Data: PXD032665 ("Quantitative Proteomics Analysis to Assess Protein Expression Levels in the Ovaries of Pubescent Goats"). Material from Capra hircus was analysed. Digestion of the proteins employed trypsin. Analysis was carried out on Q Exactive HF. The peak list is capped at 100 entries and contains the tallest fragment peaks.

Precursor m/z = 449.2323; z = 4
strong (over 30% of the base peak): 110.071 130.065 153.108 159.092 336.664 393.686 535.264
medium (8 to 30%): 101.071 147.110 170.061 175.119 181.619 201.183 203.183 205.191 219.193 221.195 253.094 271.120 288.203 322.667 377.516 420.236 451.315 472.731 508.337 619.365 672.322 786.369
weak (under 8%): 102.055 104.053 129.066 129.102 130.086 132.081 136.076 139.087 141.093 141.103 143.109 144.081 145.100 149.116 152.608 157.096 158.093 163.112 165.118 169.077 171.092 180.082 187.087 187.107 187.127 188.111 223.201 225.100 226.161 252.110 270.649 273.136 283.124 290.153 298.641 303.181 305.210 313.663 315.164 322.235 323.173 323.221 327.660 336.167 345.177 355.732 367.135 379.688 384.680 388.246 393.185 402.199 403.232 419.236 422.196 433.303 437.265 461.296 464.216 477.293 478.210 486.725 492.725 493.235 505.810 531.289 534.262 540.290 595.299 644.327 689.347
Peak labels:
  451.315 y1
  226.161 y1²⁺
  508.337 y2
  420.236 b1
  535.264 b2
  672.322 b3
  336.664 b3²⁺
  786.369 b4
  393.686 b4²⁺
  486.725 b5²⁺
  433.303 y1-H2O
  619.365 y3-NH3
  327.660 b3-H2O²⁺
  384.680 b4-H2O²⁺
  478.210 b5-NH3²⁺
  644.327 a3
  252.110 int(HN)
  253.094 int(DH)
  367.135 int(DHN)
  101.071 imm Q
  110.071 imm H
  159.092 imm W
  305.210 intact tag
What it could be:
* (itraq8)-DDHNWWQGK(itraq8) | 99%
Mods: an iTRAQ 8-plex tag on the N-terminus and an iTRAQ 8-plex tag on K9
Chemical formula: C67[13C]14H116N22[15N]2O22
Calculated mass: 1792.9106 Da
Error: -5.9 ppm
Measured neutral mass: 1792.900 Da
Residues the ladder does not order: W6-Q7